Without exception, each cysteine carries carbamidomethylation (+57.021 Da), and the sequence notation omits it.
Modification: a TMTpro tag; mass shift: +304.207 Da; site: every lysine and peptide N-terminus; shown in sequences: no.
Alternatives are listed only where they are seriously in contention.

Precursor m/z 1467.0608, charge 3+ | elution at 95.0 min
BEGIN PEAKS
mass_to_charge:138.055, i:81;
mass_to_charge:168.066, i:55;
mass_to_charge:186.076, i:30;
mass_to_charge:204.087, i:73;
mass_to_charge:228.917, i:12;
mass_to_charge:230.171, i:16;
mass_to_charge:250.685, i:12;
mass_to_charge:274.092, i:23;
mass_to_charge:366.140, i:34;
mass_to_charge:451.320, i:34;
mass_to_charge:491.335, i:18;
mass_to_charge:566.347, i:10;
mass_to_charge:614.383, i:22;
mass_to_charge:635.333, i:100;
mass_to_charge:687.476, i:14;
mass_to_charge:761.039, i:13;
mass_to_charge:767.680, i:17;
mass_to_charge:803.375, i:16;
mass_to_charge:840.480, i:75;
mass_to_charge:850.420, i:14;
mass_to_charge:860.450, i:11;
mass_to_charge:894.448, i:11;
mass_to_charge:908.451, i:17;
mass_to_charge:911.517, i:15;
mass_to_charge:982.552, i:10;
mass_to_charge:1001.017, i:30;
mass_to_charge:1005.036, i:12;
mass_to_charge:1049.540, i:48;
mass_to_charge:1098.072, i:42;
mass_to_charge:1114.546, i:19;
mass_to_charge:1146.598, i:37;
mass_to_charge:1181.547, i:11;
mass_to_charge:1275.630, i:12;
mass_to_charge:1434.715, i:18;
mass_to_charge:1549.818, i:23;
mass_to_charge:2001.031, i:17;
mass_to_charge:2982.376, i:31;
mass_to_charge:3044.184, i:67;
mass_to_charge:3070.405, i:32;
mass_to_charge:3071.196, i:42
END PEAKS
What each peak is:
451.320  y1
614.383  y2
635.333  b4
803.375  b15-H3PO4(2+)
840.480  y4
860.450  b7
911.517  y5
982.552  y6
1001.017  y18(2+)
1049.540  y19(2+)
1098.072  y20(2+)
1114.546  b11-H3PO4
1146.598  y21(2+)
1549.818  y13
2001.031  y18
Sequences that fit:
* ASGDPGAGGAS[Phospho]PRAS[Phospho]PLPPPPPPPGAEPAGPGSTAAPEYK (90%)
Mods: phosphorylation on S11 and phosphorylation on S15
Formula: C176[13C]14H296N46[15N]4O65P2
Calculated monoisotopic mass: 4398.1220 Da
Error: +8.8 ppm
Share of listed intensity explained: 42%
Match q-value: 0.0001

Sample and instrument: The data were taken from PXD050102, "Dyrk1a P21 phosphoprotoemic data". Organism: Mus musculus. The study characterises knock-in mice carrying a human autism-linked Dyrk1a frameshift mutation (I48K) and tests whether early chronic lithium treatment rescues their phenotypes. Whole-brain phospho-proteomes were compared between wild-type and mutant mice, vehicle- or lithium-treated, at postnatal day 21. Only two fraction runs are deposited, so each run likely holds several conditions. Peptides were generated by digestion with trypsin. Instrument: Orbitrap Fusion, HCD.